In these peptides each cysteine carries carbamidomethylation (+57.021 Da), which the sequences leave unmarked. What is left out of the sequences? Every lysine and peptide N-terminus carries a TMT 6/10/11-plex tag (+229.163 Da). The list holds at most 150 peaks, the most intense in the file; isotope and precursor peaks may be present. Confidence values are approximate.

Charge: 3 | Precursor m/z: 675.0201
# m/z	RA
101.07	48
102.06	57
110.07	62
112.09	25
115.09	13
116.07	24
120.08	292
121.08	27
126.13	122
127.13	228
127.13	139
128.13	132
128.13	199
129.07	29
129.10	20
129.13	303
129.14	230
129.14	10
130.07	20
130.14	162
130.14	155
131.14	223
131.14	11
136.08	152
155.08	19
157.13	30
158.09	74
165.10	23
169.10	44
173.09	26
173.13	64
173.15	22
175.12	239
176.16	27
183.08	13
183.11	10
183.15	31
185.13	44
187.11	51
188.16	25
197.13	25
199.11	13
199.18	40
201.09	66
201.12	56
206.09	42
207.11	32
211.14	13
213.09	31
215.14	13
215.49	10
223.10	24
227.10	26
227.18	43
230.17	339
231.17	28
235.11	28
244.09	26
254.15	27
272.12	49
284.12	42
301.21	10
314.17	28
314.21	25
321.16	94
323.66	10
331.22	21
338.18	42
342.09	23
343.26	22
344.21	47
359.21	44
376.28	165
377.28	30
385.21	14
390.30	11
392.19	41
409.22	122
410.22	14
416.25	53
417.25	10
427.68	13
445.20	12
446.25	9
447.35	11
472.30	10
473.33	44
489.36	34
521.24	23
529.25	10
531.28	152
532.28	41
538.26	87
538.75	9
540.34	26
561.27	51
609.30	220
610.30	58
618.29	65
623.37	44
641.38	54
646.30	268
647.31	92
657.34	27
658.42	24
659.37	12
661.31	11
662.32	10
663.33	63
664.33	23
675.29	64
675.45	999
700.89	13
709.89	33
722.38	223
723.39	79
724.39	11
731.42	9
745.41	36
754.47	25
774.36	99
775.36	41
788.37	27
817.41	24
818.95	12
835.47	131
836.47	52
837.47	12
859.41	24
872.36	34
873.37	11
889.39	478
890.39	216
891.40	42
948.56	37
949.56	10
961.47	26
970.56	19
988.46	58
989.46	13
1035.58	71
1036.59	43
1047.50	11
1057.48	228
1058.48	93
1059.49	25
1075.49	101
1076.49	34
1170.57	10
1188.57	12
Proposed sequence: WDDQDVSLLLAEAYR
Assignment confidence: 99%
Mods: only the fixed ones
Chemical formula: C88[13C]4H140N21[15N]O29
Monoisotopic mass: 2022.0261 Da
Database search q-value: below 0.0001
Taxon: Mus musculus
Stretches of unproven order: none
Matched peaks:
ion	m/z
b5	889.39
intact tag	230.17
reporter	129.13
b3	646.30
y1	175.12
reporter	129.14
reporter	127.13
b7-H2O	1057.48
reporter	131.14
y6	722.38
y5	609.30
b5+i	890.39
reporter	128.13
reporter	130.14
reporter	130.14
b2	531.28
imm Y	136.08
reporter	127.13
reporter	128.13
y7	835.47
reporter	126.13
y3	409.22
b7	1075.49
b4	774.36
y2-NH3	321.16
b7-H2O+i	1058.48
b3+i	647.31
y4	538.26
y6+i	723.39
y1-NH3	158.09
y9	1035.58
internal AE	201.09
internal SL-CO	173.13
b6	988.46
y5+i	610.30
imm E	102.06
internal SL	201.12
b1	416.25
y7+i	836.47
internal VS	187.11
internal AEA	272.12
imm Q	101.07
internal VS-H2O	169.10
internal LA	185.13
internal LL	227.18
y9+i	1036.59
b5+2i	891.40
y2	338.18
y3-NH3	392.19
b2+i	532.28
b4+i	775.36
internal LL-CO	199.18
y8	948.56
b5-NH3	872.36
b7+i	1076.49
internal AY-CO	207.11
internal LA-CO	157.13
internal AY	235.11
intact tag+i	231.17
internal LAE	314.17
internal AE-CO	173.09
internal DQ	244.09
imm R-NH3	112.09
b7-H2O+2i	1059.49
internal SLL	314.21
y4-NH3	521.24
internal LAEA	385.21
y3+i	410.22
b6+i	989.46
internal AE-H2O	183.08
b8	1188.57
y7+2i	837.47
a7	1047.50
y6+2i	724.39
b5-NH3+i	873.37
reporter	131.14
internal SL-H2O	183.11
b8-H2O	1170.57
reporter	129.14
b1+i	417.25
y8+i	949.56

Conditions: Material from Mus musculus was analysed. Sample conditions: material: skeletal muscle. Digestion was done with trypsin. Spectrometer: Q Exactive HF.